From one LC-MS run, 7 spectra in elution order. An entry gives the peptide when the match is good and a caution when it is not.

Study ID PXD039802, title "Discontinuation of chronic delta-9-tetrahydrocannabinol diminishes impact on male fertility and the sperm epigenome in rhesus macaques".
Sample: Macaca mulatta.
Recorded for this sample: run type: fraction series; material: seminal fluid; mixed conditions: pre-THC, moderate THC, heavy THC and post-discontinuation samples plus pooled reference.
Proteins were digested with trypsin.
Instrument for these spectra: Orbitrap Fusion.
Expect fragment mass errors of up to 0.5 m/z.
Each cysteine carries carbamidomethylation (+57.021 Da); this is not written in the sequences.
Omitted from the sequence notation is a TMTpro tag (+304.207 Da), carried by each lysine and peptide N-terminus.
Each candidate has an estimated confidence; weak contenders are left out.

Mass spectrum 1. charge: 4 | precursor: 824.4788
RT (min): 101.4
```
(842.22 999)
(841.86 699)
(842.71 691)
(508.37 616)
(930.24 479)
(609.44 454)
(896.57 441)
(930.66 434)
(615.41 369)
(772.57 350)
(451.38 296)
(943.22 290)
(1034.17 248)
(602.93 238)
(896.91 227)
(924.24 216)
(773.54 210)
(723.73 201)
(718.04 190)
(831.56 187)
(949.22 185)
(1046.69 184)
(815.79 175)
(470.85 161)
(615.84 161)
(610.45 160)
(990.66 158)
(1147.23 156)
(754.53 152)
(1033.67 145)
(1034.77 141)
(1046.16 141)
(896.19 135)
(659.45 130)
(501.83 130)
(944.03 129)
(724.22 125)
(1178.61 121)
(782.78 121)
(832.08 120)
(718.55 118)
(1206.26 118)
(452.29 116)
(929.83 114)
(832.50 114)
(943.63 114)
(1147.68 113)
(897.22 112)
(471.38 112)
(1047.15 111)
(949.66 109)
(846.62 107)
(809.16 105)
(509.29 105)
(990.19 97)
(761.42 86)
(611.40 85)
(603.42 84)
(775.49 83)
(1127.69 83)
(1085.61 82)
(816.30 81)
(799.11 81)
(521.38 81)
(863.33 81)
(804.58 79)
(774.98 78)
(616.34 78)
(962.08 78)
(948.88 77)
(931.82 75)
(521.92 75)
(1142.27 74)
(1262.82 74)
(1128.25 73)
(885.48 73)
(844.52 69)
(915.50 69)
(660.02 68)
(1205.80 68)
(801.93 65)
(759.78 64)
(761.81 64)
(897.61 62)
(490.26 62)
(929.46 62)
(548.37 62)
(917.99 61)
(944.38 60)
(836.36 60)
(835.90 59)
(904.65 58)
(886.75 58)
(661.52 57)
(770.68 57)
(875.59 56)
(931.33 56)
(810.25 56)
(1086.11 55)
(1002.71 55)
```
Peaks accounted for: 451.38 is y1 +K, 844.52 is y9^2, 990.19 is y12^2 +GSF, 1033.67 is y13^2 +S, 1147.23 is y15^2 +NI, 548.37 is b3 +TAA, 661.52 is b4 +L, 1002.71 is b7 +QNV, 615.41 is b9^2 +NI, 804.58 is b13^2, 1046.16 is b17^2, 1127.69 is b18^2 +Y, 885.48 is b6-H2O, 452.29 is y1 13C
Call: TAALQNVNISGSFELQLYTGKK
Estimated probability: 90%

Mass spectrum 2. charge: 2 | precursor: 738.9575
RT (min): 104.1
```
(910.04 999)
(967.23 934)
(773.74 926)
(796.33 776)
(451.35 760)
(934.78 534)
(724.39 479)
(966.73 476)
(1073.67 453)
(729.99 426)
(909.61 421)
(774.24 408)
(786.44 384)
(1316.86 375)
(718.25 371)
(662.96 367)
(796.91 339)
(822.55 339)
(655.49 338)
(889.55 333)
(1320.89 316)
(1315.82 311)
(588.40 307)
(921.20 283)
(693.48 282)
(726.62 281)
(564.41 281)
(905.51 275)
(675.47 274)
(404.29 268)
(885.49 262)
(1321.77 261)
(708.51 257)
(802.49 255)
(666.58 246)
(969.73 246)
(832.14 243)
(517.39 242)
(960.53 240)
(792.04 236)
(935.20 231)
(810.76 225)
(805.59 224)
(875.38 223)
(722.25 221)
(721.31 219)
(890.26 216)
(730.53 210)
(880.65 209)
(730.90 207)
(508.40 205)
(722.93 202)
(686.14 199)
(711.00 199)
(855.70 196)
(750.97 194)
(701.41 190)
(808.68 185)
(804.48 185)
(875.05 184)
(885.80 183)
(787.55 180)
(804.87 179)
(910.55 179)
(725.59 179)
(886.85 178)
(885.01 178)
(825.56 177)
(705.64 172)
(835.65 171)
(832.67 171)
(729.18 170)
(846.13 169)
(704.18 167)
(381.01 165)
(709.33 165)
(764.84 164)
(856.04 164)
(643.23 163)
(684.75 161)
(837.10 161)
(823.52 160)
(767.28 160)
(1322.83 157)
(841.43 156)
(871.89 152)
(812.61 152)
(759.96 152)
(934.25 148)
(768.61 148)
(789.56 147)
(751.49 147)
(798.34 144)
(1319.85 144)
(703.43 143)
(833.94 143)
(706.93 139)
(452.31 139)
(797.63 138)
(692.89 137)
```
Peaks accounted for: 451.35 is y1 +K, 508.40 is y2 +G, 655.49 is y3 +F, 802.49 is y4 +F, 889.55 is y5 +S, 960.53 is y6 +A, 1073.67 is y7 +L, 404.29 is b1 +V, 517.39 is b2 +L, 588.40 is b3 +A, 675.47 is b4 +S, 822.55 is b5 +F, 804.48 is b5-H2O, 729.99 is parent-H2O^2, 452.31 is y1 13C, 823.52 is b5 13C
Call: VLASFFGK
Estimated probability: 90%

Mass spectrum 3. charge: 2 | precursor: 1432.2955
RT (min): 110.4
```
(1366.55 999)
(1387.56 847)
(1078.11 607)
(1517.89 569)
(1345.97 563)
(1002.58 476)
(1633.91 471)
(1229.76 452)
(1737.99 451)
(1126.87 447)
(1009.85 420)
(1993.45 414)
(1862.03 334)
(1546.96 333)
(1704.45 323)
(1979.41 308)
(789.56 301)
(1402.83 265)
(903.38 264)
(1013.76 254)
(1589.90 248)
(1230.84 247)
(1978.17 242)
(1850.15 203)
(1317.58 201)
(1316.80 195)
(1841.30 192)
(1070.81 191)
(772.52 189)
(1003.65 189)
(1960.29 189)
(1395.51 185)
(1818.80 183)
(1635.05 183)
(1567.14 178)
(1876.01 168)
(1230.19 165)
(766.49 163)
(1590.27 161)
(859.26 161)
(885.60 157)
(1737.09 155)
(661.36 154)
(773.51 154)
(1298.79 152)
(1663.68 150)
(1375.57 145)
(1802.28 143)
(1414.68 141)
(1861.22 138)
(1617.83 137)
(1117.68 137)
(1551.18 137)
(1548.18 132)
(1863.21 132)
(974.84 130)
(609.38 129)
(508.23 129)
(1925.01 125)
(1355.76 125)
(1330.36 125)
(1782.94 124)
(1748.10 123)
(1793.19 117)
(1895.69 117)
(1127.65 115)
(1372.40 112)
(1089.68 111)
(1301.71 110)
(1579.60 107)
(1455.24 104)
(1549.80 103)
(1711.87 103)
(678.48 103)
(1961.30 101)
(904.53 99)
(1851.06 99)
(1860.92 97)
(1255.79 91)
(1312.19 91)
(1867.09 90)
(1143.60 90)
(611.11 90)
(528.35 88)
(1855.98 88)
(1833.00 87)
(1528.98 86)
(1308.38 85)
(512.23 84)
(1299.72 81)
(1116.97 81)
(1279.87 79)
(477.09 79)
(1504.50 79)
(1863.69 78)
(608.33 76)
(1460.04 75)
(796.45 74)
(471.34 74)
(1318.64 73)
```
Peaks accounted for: none made
Call: not identified

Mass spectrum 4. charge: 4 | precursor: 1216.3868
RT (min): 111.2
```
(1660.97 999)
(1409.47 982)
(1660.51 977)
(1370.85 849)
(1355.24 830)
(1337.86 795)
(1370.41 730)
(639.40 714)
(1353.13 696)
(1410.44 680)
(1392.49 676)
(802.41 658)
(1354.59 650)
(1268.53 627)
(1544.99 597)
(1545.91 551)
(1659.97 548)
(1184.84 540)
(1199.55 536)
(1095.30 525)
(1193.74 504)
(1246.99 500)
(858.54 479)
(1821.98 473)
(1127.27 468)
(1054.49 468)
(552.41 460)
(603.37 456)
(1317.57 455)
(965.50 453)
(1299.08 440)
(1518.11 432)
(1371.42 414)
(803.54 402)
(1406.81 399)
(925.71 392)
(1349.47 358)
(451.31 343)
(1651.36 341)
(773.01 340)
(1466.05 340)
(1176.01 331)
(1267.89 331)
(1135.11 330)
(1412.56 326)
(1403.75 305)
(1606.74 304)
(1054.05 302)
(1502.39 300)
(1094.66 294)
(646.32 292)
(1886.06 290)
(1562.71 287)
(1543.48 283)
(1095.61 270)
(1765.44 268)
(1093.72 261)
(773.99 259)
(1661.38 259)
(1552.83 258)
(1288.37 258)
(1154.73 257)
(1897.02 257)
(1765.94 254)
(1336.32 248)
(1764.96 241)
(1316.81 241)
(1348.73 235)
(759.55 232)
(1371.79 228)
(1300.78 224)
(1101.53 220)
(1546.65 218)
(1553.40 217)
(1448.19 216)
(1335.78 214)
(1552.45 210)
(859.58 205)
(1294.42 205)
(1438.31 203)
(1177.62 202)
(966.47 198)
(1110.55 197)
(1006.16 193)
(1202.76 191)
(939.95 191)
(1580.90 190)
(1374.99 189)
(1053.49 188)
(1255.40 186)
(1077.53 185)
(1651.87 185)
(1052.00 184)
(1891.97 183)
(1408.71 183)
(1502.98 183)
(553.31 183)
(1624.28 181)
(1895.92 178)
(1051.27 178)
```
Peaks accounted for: 451.31 is y1 +K, 552.41 is y2 +T, 639.40 is y3 +S, 802.41 is y4 +Y, 965.50 is y5 +Y, 1093.72 is y6 +Q, 1544.99 is y10, 773.01 is y10^2, 1370.41 is y18^2, 1606.74 is y23^2, 1335.78 is y30^3, 646.32 is b4, 759.55 is b5 +L, 858.54 is b6 +V, 1651.87 is b13, 1408.71 is b21^2, 1552.45 is b23^2 +WT, 1580.90 is b24^2 +G, 1624.28 is b25^2 +S, 1659.97 is b26^2 +A, 1053.49 is b18-H2O^2, 1543.48 is b23-H2O^2, 1764.96 is b28^2 or y26-H2O^2, 553.31 is y2 13C, 803.54 is y4 13C, 859.58 is b6 13C, 966.47 is y5 13C, 1545.91 is y10 13C
Call: GQGVLVGNWTGDYQDGTAPYKWTGSAPILQQYYSTK
Estimated probability: 99%

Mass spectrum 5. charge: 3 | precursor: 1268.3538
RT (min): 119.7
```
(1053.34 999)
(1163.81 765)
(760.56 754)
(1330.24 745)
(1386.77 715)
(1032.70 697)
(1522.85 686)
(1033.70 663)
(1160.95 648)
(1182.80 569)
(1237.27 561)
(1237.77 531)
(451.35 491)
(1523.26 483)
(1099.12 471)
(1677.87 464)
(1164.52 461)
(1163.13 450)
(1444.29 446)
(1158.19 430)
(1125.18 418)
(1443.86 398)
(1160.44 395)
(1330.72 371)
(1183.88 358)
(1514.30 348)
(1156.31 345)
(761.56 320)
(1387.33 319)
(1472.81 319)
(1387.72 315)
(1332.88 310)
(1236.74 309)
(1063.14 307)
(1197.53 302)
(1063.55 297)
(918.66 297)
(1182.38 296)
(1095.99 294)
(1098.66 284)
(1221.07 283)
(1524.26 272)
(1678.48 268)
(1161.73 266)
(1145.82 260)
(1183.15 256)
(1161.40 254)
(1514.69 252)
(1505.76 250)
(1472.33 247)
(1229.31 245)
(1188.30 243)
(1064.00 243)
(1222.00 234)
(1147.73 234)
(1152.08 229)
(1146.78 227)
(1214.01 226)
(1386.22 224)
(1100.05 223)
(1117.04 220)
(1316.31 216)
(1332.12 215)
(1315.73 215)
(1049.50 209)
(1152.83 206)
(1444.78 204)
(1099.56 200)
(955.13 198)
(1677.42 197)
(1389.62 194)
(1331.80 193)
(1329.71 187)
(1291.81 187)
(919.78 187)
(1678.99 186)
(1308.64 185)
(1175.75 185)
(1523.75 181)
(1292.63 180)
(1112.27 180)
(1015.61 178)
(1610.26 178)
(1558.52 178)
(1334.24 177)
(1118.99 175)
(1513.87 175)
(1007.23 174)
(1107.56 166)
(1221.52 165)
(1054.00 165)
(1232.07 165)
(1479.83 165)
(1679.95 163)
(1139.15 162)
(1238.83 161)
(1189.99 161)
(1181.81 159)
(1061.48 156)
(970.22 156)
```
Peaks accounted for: 451.35 is y1 +K, 760.56 is y4 +PLV, 918.66 is y6 +GT, 1145.82 is y8 +IN, 1291.81 is b9, 1063.14 is b17^2, 1098.66 is b18^2 +A, 1163.13 is b19^2 +E, 1236.74 is b20^2 +F, 1329.71 is b21^2 +W, 1032.70 is y7 or b7, 1386.22 is y22^2 or b22^2, 761.56 is y4 13C, 919.78 is y6 13C, 1146.78 is y8 13C, 1292.63 is b9 13C
Call: LPAPVHICVSWESSSGIAEFWINGTPLVK
Estimated probability: 90%

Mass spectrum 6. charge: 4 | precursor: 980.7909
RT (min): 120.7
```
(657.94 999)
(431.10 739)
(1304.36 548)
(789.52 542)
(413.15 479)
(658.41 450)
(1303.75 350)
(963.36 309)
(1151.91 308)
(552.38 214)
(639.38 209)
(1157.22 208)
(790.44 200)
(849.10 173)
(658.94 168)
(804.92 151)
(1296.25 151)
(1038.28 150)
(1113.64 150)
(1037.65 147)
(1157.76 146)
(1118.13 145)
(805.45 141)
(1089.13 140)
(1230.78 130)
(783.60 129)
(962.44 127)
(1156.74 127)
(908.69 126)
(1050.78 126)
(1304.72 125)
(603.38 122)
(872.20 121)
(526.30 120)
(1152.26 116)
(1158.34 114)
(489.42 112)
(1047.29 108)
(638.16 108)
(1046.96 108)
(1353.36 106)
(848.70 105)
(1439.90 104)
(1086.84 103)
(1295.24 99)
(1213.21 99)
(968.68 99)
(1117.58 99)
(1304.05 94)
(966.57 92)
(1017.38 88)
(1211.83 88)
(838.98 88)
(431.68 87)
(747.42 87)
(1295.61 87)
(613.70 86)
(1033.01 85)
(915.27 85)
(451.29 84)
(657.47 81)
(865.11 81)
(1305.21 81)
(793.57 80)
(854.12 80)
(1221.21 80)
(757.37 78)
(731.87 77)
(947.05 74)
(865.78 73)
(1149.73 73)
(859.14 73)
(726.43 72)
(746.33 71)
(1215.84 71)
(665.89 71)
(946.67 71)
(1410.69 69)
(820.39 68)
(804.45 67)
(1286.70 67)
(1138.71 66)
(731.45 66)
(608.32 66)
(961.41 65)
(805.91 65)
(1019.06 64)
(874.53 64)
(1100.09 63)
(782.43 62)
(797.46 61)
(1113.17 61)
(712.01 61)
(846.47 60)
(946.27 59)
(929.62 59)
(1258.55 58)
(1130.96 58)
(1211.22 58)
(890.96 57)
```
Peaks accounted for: 451.29 is y1 +K, 552.38 is y2 +T, 639.38 is y3 +S, 726.43 is y4 +S, 783.60 is y5 +G, 915.27 is y16^2, 1113.17 is y20^2, 1156.74 is y21^2 +S, 1303.75 is y23^2 +FF, 1353.36 is y24^2 +V, 489.42 is b2 +AL, 789.52 is b6, 1215.84 is b10, 657.94 is b11^2 +V, 1439.90 is b26-H2O^2, 1286.70 is a11, 790.44 is b6 13C
Call: ALASAAPSQNVFFSPVSISVSLAM[+15.9949]LSLGAGSSTK
Estimated probability: 90%

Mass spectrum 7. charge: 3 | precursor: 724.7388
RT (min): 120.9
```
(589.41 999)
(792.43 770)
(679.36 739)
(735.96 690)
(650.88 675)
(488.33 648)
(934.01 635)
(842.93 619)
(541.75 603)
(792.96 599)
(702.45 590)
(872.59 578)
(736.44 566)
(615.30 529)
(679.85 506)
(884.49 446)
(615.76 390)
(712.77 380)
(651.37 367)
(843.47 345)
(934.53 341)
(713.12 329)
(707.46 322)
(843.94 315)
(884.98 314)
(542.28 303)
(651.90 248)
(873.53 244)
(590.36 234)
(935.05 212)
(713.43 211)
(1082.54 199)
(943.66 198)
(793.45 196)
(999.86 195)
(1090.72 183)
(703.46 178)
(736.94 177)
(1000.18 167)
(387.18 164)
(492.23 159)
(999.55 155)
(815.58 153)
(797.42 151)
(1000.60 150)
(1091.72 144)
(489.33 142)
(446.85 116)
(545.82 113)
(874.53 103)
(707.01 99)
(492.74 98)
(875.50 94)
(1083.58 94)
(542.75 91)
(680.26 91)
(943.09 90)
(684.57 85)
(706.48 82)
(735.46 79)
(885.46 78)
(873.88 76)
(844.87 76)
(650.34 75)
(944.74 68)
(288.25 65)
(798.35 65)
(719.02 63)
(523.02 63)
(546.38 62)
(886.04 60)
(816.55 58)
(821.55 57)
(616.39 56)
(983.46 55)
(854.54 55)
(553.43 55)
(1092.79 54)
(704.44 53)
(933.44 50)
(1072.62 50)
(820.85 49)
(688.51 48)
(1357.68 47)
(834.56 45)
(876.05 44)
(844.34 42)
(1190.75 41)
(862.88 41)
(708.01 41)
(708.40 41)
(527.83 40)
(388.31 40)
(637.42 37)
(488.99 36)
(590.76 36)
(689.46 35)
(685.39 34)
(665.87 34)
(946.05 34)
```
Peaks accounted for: 288.25 is y2 +LR, 387.18 is y3 +V, 488.33 is y4 +T, 589.41 is y5 +T, 702.45 is y6 +L, 815.58 is y7 +I, 872.59 is y8 +G, 943.66 is y9 +A, 1090.72 is y10 +F, 545.82 is y10^2, 688.51 is y12^2 +WV, 637.42 is b3 +FGQ, 797.42 is b4 +C, 983.46 is b5 +W, 1082.54 is b6 +V, 650.88 is b8^2 +FA, 1357.68 is b9 +G, 679.36 is b9^2, 735.96 is b10^2 +I, 792.43 is b11^2 +L, 842.93 is b12^2 +T, 943.09 is b14^2 +TV, 999.86 is b15^2 +L, 684.57 is y6-H2O, 884.49 is b13-H2O^2, 934.01 is b14-H2O^2, 388.31 is y3 13C, 590.36 is y5 13C, 685.39 is y6-H2O 13C, 703.46 is y6 13C, 798.35 is b4 13C, 816.55 is y7 13C, 873.53 is y8 13C, 944.74 is y9 13C, 1083.58 is b6 13C, 1091.72 is y10 13C
Call: FGQCWVFAGILTTVLR
Estimated probability: 99%